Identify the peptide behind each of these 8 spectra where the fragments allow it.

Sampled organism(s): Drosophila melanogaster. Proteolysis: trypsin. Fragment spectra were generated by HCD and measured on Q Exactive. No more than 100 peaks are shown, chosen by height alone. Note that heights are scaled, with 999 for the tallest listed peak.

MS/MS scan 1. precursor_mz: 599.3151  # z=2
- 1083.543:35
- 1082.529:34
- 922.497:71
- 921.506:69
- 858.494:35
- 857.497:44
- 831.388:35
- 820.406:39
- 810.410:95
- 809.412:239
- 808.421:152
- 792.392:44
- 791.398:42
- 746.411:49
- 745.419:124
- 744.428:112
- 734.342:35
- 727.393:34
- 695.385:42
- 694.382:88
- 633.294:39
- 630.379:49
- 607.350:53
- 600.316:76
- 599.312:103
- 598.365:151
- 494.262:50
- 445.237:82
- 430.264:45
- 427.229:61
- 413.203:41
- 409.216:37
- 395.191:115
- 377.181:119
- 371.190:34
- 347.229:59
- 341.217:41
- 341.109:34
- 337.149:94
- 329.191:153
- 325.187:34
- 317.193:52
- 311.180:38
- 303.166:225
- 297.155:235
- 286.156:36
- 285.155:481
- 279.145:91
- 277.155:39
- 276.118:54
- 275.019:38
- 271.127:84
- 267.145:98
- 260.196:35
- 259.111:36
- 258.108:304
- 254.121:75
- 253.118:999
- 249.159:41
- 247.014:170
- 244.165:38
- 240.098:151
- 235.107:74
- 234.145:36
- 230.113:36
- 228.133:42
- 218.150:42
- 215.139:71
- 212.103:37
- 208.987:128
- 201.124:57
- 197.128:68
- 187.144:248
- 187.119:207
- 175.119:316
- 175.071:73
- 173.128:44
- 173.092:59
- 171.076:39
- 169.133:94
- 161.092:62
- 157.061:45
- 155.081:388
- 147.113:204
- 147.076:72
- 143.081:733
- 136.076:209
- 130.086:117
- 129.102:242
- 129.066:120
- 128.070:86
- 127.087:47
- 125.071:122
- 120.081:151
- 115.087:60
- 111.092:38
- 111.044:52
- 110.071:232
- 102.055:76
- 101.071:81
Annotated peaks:
| m/z | ion |
|---|---|
| 147.11 | y1 +K |
| 347.23 | y3 +TV |
| 494.26 | y4 +M[+15.9949] |
| 607.35 | y5 +L |
| 694.38 | y6 +S |
| 808.42 | y7 +N |
| 921.51 | y8 +I |
| 175.07 | b2 +SS |
| 276.12 | b3 +T |
| 129.10 | y1-H2O |
| 130.09 | y1-NH3 |
| 430.26 | y4-CH4SO |
| 630.38 | y6-CH4SO |
| 744.43 | y7-CH4SO |
| 791.40 | y7-NH3 |
| 157.06 | b2-H2O |
| 258.11 | b3-H2O |
| 371.19 | b4-H2O |
| 147.08 | a2 |
| 259.11 | b3-H2O isotope |
| 695.39 | y6 isotope |
Plausible peptides:
1. SSTINSLM[+15.9949]TVK selected as M+1, probability 0.90
Modified residues: oxidation on M8 | Theoretical neutral mass: 1195.6118 Da | Measured neutral mass: 1196.616 Da (M+1 peak) | Order not shown by the fragments: T9-V10

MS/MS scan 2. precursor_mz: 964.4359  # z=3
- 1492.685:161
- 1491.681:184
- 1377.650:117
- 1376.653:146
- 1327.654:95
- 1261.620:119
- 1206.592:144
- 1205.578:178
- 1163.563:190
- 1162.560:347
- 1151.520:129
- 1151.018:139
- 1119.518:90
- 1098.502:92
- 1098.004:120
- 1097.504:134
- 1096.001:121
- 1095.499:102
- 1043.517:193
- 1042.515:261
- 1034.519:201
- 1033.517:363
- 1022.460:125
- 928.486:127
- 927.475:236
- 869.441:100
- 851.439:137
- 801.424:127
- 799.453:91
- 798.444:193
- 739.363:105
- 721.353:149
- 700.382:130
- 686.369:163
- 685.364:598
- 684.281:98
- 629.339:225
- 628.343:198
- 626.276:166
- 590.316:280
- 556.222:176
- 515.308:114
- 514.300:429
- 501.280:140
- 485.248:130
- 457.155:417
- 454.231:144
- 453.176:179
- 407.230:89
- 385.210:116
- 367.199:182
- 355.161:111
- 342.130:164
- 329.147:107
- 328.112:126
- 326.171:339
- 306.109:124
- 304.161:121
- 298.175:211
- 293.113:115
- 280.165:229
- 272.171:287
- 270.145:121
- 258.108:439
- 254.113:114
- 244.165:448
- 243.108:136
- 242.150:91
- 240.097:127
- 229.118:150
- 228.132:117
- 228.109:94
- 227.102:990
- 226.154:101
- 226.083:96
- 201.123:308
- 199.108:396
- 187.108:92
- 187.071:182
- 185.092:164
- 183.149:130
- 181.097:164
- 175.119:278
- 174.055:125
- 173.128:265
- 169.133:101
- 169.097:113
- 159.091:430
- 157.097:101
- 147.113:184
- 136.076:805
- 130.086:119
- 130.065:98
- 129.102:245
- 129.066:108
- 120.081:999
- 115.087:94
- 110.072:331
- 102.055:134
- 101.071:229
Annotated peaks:
| m/z | ion |
|---|---|
| 175.12 | y1 +R |
| 304.16 | y2 +E |
| 514.30 | y4 +PI |
| 628.34 | y5 +N |
| 685.36 | y6 +G |
| 798.44 | y7 +L |
| 927.48 | y8 +E |
| 1042.52 | y9 +D |
| 1205.58 | y10 +Y |
| 243.11 | b2 +QN |
| 226.08 | b2-NH3 |
| 1119.52 | b10-H2O |
| 101.07 | a1 |
| 280.17 | internal-PLS-H2O |
| 298.18 | internal-PLS |
| 454.23 | internal-NPIE |
| 102.06 | imm E |
| 136.08 | imm Y |
| 515.31 | y4 isotope |
| 686.37 | y6 isotope |
| 799.45 | y7 isotope |
| 928.49 | y8 isotope |
| 1043.52 | y9 isotope |
| 1206.59 | y10 isotope |
Plausible peptides:
1. QNPLSYGYN[+0.9840]VYEEQYDELGNPIER, probability 0.50
2. Q[+0.9840]NPLSYGYNVYEEQYDELGNPIER, probability 0.30
3. QN[+0.9840]PLSYGYNVYEEQYDELGNPIER, probability 0.05
4. none of these, probability 0.15
Measured neutral mass: 2890.286 Da

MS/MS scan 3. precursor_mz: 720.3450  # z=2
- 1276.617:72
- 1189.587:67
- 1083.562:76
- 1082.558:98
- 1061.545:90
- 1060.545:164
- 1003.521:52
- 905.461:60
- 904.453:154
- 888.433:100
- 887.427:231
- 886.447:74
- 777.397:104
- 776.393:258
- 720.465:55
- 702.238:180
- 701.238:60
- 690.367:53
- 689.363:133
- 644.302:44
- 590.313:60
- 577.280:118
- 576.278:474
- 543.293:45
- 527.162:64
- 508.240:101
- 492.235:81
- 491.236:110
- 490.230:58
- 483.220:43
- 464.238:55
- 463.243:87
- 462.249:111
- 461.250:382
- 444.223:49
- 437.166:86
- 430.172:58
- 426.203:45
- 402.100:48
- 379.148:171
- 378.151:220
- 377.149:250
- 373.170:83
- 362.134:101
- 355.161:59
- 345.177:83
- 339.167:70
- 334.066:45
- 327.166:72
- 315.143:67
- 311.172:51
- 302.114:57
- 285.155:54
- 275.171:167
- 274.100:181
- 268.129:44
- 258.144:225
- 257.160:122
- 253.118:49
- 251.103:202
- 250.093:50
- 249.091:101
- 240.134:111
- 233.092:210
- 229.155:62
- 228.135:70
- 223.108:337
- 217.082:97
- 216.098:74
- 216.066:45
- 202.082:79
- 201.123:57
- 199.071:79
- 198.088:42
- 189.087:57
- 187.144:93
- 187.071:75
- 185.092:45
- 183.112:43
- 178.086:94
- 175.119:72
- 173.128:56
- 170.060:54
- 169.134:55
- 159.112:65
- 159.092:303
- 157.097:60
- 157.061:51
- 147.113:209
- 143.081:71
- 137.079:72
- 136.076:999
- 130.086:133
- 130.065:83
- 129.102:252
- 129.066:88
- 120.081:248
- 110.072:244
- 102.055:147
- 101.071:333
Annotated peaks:
| m/z | ion |
|---|---|
| 147.11 | y1 +K |
| 275.17 | y2 +Q |
| 461.25 | y3 +W |
| 576.28 | y4 +N[+0.9840] |
| 689.36 | y5 +L |
| 776.39 | y6 +S |
| 904.45 | y7 +Q |
| 1003.52 | y8 +V |
| 1060.55 | y9 +G |
| 1189.59 | y10 +E |
| 1276.62 | y11 +S |
| 251.10 | b2 +YS |
| 437.17 | b4 +EG |
| 129.10 | y1-H2O |
| 130.09 | y1-NH3 |
| 257.16 | y2-H2O |
| 258.14 | y2-NH3 |
| 444.22 | y3-NH3 |
| 886.45 | y7-H2O |
| 887.43 | y7-NH3 |
| 233.09 | b2-H2O |
| 362.13 | b3-H2O |
| 223.11 | a2 |
| 157.10 | internal-GV |
| 173.13 | internal-SL-CO |
| 183.11 | internal-SL-H2O |
| 187.07 | internal-EG |
| 189.09 | internal-SE-CO |
| 198.09 | internal-QS-H2O |
| 199.07 | internal-SE-H2O |
| 201.12 | internal-SL |
| 216.10 | internal-QS |
| 217.08 | internal-SE |
| 228.14 | internal-VQ |
| 285.16 | internal-GVQ |
| 302.11 | internal-N[+0.9840]W |
| 315.14 | internal-WQ |
| 373.17 | internal-SEGV |
| 430.17 | internal-N[+0.9840]WQ |
| 101.07 | imm Q |
| 102.06 | imm E |
| 136.08 | imm Y |
| 159.09 | imm W |
| 137.08 | imm Y isotope |
| 462.25 | y3 isotope |
| 577.28 | y4 isotope |
| 690.37 | y5 isotope |
| 777.40 | y6 isotope |
| 888.43 | y7-NH3 isotope |
| 905.46 | y7 isotope |
| 1061.55 | y9 isotope |
Plausible peptides:
1. YSEGVQSLN[+0.9840]WQK, probability 0.99
Modified residues: deamidation on N9 | Theoretical neutral mass: 1438.6729 Da | Measured neutral mass: 1438.675 Da | Order not shown by the fragments: none

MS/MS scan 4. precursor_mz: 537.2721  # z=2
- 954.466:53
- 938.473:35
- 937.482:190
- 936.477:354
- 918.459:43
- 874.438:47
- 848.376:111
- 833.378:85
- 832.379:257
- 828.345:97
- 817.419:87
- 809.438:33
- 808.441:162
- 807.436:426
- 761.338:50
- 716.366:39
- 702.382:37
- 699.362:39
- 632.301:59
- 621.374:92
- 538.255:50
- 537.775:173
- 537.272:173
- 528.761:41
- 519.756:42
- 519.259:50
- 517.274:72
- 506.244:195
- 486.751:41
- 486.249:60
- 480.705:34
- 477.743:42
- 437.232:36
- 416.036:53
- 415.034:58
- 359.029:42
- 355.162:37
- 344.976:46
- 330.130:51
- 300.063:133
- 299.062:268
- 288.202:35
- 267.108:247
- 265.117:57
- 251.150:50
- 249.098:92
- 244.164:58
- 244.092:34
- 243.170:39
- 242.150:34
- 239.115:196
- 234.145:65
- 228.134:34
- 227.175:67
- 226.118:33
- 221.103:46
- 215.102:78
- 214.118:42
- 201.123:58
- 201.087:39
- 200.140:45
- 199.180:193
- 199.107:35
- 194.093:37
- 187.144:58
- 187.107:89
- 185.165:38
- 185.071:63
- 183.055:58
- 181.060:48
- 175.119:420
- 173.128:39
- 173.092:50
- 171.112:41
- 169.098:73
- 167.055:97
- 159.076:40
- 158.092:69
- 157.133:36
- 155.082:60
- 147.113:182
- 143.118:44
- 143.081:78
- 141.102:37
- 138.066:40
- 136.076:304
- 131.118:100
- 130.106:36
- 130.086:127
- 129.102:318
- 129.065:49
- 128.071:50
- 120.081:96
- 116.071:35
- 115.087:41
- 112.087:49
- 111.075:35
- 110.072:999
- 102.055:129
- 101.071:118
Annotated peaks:
| m/z | ion |
|---|---|
| 175.12 | y1 +R |
| 288.20 | y2 +I |
| 621.37 | y5 +VAY |
| 807.44 | y7 +GE |
| 936.48 | y8 +E |
| 267.11 | b2 +HE |
| 158.09 | y1-NH3 |
| 918.46 | y8-H2O |
| 249.10 | b2-H2O |
| 239.12 | a2 |
| 528.76 | precursor-NH3^2 |
| 537.27 | precursor^2 |
| 102.06 | imm E |
| 110.07 | imm H |
| 112.09 | imm R-NH3 |
| 136.08 | imm Y |
| 111.08 | imm H isotope |
| 537.78 | precursor^2 isotope |
| 808.44 | y7 isotope |
| 809.44 | y7 2nd isotope |
| 937.48 | y8 isotope |
Plausible peptides:
1. HEGEVAYIR, probability 0.99
Modified residues: none | Theoretical neutral mass: 1072.5302 Da | Measured neutral mass: 1072.530 Da | Specificity: one end was not made by the enzyme | Order not shown by the fragments: G3-E4, V5-Y7

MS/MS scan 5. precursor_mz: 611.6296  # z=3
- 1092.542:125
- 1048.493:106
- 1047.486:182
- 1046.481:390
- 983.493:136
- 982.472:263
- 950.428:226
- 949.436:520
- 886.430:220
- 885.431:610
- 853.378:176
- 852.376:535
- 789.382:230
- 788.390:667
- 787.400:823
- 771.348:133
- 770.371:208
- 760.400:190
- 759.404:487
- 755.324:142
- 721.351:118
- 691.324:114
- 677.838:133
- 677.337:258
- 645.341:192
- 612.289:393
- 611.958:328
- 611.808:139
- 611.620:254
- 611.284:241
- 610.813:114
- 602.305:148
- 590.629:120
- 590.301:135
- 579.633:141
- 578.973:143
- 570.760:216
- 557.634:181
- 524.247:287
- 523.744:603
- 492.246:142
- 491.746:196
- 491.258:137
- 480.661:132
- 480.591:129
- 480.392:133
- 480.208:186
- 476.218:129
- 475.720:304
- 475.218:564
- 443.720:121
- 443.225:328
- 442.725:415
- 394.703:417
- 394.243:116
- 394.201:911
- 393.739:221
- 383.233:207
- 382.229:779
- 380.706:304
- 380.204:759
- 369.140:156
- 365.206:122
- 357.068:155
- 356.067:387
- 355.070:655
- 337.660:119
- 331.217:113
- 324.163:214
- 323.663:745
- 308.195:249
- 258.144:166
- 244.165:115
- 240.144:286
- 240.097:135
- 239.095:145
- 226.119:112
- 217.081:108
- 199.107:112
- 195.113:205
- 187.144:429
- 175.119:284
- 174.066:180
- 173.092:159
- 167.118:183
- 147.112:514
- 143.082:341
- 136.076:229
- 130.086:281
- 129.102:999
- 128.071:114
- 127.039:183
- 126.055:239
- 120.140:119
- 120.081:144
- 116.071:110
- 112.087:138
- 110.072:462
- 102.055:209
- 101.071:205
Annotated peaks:
| m/z | ion |
|---|---|
| 147.11 | y1 +K |
| 755.32 | y7 |
| 852.38 | y8 +P |
| 949.44 | y9 +P |
| 475.22 | y9^2 |
| 1046.48 | y10 +P |
| 523.74 | y10^2 |
| 677.34 | y13^2 +PPL |
| 480.21 | b3 +RRS[+79.9663] |
| 337.66 | b5^2 +PP |
| 787.40 | b6 +L |
| 394.20 | b6^2 |
| 442.73 | b7^2 +P |
| 491.26 | b8^2 +P |
| 129.10 | y1-H2O |
| 130.09 | y1-NH3 |
| 258.14 | y2-H2O |
| 476.22 | y4-H2O |
| 691.32 | y7-CH4SO |
| 885.43 | y9-CH4SO |
| 491.75 | y10-CH4SO^2 |
| 645.34 | y13-CH4SO^2 |
| 382.23 | b3-H3PO4 |
| 240.14 | b4-H3PO4^2 |
| 770.37 | b6-NH3 |
| 393.74 | b7-H3PO4^2 |
| 759.40 | a6 |
| 578.97 | precursor-H3PO4^3 |
| 308.20 | internal-PPL |
| 102.06 | imm E |
| 112.09 | imm R-NH3 |
| 383.23 | b3-H3PO4 isotope |
| 394.24 | b7-H3PO4^2 isotope |
| 394.70 | b6^2 isotope |
| 443.23 | b7^2 isotope |
| 475.72 | y9^2 isotope |
| 492.25 | y10-CH4SO^2 isotope |
| 524.25 | y10^2 isotope |
| 677.84 | y13^2 isotope |
| 853.38 | y8 isotope |
| 886.43 | y9-CH4SO isotope |
| 1047.49 | y10 isotope |
| 1048.49 | y10 2nd isotope |
Plausible peptides:
1. RRS[+79.9663]PPLPPPSSSAM[+15.9949]EK, probability 0.95
Modified residues: phosphorylation on S3 and oxidation on M14 | Theoretical neutral mass: 1831.8652 Da | Measured neutral mass: 1831.867 Da | Order not shown by the fragments: R1-S3, S10-E15

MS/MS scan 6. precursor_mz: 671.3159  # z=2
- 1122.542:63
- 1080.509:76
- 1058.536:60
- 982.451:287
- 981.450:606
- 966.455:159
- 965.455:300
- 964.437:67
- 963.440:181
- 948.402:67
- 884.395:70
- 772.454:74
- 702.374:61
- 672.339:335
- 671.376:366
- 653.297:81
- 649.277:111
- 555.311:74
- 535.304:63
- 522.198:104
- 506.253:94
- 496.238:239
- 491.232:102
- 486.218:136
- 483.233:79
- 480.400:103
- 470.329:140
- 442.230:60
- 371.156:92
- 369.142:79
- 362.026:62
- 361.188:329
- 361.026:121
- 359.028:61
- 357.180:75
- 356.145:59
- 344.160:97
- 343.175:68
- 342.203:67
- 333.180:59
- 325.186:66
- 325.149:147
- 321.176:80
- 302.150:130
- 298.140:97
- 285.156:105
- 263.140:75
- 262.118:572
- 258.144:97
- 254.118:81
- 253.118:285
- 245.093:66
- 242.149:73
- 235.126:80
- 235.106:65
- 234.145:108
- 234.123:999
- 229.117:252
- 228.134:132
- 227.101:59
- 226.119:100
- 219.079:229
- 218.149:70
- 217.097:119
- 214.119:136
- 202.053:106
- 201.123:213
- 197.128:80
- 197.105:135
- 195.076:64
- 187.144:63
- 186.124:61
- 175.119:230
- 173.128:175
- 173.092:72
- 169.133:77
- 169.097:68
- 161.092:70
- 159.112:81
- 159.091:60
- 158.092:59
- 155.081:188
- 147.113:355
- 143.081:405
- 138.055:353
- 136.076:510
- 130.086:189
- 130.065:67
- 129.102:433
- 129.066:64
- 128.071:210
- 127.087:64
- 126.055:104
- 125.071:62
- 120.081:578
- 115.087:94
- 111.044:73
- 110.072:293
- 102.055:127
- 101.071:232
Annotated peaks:
| m/z | ion |
|---|---|
| 147.11 | y1 +K |
| 333.18 | y3 +GE |
| 496.24 | y4 +Y |
| 981.45 | y9 |
| 491.23 | y9^2 |
| 1080.51 | y10 +V |
| 262.12 | b2 +NF |
| 361.19 | b3 +V |
| 129.10 | y1-H2O |
| 130.09 | y1-NH3 |
| 258.14 | y2-H2O |
| 963.44 | y9-H2O |
| 245.09 | b2-NH3 |
| 343.18 | b3-H2O |
| 344.16 | b3-NH3 |
| 234.12 | a2 |
| 486.22 | internal-P[+15.9949]GSEV |
| 649.28 | internal-P[+15.9949]GSEVY |
| 102.06 | imm E |
| 120.08 | imm F |
| 136.08 | imm Y |
| 235.13 | a2 isotope |
| 964.44 | y9-H2O isotope |
| 982.45 | y9 isotope |
Plausible peptides:
1. NFVP[+15.9949]GSEVYGEK, probability 0.35
2. none of these, probability 0.65
Measured neutral mass: 1340.617 Da

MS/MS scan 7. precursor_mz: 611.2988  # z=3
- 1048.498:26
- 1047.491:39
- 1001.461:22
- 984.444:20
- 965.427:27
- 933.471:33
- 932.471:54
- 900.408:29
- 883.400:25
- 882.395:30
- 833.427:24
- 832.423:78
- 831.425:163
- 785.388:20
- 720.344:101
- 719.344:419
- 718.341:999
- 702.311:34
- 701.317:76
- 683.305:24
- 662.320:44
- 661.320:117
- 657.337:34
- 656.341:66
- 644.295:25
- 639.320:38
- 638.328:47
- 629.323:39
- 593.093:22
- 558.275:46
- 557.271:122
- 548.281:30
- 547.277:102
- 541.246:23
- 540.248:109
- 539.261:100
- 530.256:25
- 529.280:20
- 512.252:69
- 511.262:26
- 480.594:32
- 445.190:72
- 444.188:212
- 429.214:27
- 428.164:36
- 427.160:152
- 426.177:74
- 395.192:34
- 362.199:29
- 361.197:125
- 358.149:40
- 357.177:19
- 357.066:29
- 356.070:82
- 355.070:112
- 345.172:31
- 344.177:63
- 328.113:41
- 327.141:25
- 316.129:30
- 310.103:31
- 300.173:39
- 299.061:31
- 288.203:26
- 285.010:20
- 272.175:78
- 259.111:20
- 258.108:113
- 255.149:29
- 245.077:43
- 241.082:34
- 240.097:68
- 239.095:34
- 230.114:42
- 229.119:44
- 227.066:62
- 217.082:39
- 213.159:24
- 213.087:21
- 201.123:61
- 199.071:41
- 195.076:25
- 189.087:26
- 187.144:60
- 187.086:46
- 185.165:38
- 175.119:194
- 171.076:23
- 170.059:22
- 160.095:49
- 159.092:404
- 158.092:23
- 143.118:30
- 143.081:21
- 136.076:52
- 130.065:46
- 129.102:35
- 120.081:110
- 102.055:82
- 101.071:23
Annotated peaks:
| m/z | ion |
|---|---|
| 175.12 | y1 +R |
| 361.20 | y2 +W |
| 547.28 | y3 +W |
| 661.32 | y4 +N |
| 718.34 | y5 +G |
| 831.43 | y6 +I |
| 932.47 | y7 +T |
| 1047.49 | y8 +D |
| 258.11 | b2 +QE |
| 444.19 | b3 +W |
| 557.27 | b4 +I |
| 656.34 | b5 +V |
| 785.39 | b6 +E |
| 900.41 | b7 +D |
| 1001.46 | b8 +T |
| 158.09 | y1-NH3 |
| 530.26 | y3-NH3 |
| 644.30 | y4-NH3 |
| 701.32 | y5-NH3 |
| 240.10 | b2-H2O |
| 241.08 | b2-NH3 |
| 426.18 | b3-H2O |
| 427.16 | b3-NH3 |
| 539.26 | b4-H2O |
| 540.25 | b4-NH3 |
| 638.33 | b5-H2O |
| 639.32 | b5-NH3 |
| 882.40 | b7-H2O |
| 101.07 | a1 |
| 230.11 | a2 |
| 529.28 | a4 |
| 185.17 | internal-IV-CO |
| 189.09 | internal-DT-CO |
| 199.07 | internal-DT-H2O |
| 201.12 | internal-VE-CO |
| 213.16 | internal-IV |
| 217.08 | internal-DT |
| 227.07 | internal-ED-H2O |
| 229.12 | internal-VE |
| 245.08 | internal-ED |
| 272.18 | internal-WI-CO |
| 300.17 | internal-WI |
| 316.13 | internal-EW |
| 358.15 | internal-GNW |
| 429.21 | internal-EWI |
| 445.19 | internal-VEDT |
| 102.06 | imm E |
| 159.09 | imm W |
| 160.10 | imm W isotope |
| 259.11 | b2 isotope |
| 362.20 | y2 isotope |
| 428.16 | b3-NH3 isotope |
| 548.28 | y3 isotope |
| 558.28 | b4 isotope |
| 662.32 | y4 isotope |
| 719.34 | y5 isotope |
| 720.34 | y5 2nd isotope |
| 832.42 | y6 isotope |
| 833.43 | y6 2nd isotope |
| 883.40 | b7-H2O isotope |
| 933.47 | y7 isotope |
| 1048.50 | y8 isotope |
Plausible peptides:
1. QEWIVEDTIGNWWR, probability 0.99
Modified residues: none | Theoretical neutral mass: 1830.8689 Da | Measured neutral mass: 1830.875 Da | Order not shown by the fragments: Q1-E2

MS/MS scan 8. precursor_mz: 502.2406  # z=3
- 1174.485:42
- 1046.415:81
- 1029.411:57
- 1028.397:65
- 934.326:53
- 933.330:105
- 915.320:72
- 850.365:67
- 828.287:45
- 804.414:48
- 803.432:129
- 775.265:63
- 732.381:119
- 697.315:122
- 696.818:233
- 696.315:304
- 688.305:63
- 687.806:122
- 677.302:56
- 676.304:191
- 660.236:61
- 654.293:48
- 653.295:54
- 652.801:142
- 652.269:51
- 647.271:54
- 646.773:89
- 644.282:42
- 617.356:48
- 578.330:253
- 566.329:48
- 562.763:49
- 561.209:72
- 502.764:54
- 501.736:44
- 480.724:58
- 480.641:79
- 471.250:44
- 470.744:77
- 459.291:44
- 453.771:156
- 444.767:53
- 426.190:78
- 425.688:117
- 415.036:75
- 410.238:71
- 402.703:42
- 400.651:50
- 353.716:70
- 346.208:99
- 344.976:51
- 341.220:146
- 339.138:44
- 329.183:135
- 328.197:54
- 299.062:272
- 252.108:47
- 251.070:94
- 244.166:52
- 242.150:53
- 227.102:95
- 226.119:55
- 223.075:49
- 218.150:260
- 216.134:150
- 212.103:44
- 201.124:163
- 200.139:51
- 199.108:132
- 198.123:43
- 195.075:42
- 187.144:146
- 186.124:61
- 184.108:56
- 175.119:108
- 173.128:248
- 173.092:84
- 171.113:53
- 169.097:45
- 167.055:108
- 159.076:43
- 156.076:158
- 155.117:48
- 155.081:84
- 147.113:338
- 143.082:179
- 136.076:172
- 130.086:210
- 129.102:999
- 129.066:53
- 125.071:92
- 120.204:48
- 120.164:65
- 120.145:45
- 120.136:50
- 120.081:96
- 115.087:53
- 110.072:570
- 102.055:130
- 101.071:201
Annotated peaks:
| m/z | ion |
|---|---|
| 147.11 | y1 +K |
| 218.15 | y2 +A |
| 346.21 | y3 +Q |
| 459.29 | y4 +I |
| 617.36 | y6 +GT |
| 732.38 | y7 +D |
| 803.43 | y8 +A |
| 470.74 | y9^2 +H |
| 652.80 | y12^2 +M[+31.9898]SN |
| 696.32 | y13^2 +S |
| 201.12 | b2 +LS |
| 1046.42 | b10 |
| 644.28 | b12^2 +IQ |
| 129.10 | y1-H2O |
| 130.09 | y1-NH3 |
| 200.14 | y2-H2O |
| 328.20 | y3-H2O |
| 329.18 | y3-NH3 |
| 562.76 | y11-NH3^2 |
| 687.81 | y13-NH3^2 |
| 1028.40 | b10-H2O |
| 173.13 | a2 |
| 339.14 | internal-SNH |
| 101.07 | imm Q |
| 110.07 | imm H |
| 471.25 | y9^2 isotope |
| 688.31 | y13-NH3^2 isotope |
| 696.82 | y13^2 isotope |
| 697.32 | y13^2 2nd isotope |
Plausible peptides:
1. LSM[+31.9898]SNHADGTIQAK, probability 0.85
2. none of these, probability 0.15
Modified residues: dioxidation on M3 | Theoretical neutral mass: 1503.6988 Da | Measured neutral mass: 1503.700 Da | Order not shown by the fragments: M3-N5, G9-T10